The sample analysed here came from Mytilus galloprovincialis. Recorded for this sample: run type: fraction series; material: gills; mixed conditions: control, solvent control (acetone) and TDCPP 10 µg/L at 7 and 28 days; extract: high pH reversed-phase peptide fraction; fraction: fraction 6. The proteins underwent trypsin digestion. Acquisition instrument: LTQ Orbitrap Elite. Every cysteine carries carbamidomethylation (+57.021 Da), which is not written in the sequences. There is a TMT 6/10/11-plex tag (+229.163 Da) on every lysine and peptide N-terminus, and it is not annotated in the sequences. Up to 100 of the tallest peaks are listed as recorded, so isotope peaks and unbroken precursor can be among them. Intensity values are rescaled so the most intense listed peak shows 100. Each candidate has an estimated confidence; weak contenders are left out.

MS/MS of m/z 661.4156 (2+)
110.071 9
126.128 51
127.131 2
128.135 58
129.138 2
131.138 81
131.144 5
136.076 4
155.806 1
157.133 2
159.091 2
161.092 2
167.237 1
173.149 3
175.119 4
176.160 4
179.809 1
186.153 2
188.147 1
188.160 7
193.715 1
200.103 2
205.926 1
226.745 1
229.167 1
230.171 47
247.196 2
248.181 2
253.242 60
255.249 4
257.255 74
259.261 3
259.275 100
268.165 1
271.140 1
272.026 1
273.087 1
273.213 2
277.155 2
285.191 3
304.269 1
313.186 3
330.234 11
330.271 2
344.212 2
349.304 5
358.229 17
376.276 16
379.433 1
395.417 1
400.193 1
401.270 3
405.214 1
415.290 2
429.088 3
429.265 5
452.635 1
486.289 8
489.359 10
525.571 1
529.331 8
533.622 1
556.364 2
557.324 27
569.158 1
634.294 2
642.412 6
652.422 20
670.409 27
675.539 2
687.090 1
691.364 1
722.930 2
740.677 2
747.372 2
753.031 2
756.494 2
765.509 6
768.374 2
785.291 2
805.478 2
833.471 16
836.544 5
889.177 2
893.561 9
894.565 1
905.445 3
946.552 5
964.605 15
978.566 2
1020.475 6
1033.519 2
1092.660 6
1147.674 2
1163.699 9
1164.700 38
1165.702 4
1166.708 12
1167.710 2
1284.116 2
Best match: QAGAIYLK (confidence 0.99)
Modifications: only the fixed ones; Error: -0.4 ppm; Bond coverage: 7 of 7; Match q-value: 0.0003; Observed mass: 1320.817 Da; Order not shown by the fragments: none
Fragment matches: 126.128 [reporter ion]; 127.131 [reporter ion]; 128.135 [reporter ion]; 129.138 [reporter ion]; 131.138 [reporter ion]; 131.144 [reporter ion]; 136.076 [Imm-Y]; 200.103 [int(AGA)]; 230.171 [intact tag]; 313.186 [int(AGAI)]; 330.234 [a1]; 358.229 [b1]; 376.276 [y1]; 401.270 [a2]; 405.214 [int(GAIY)]; 429.265 [b2]; 486.289 [b3]; 489.359 [y2]; 529.331 [a4]; 557.324 [b4]; 642.412 [a5]; 652.422 [y3]; 670.409 [b5]; 765.509 [y4]; 805.478 [a6]; 833.471 [b6]; 836.544 [y5]; 893.561 [y6]; 894.565 [y6+i]; 946.552 [b7]; 964.605 [y7]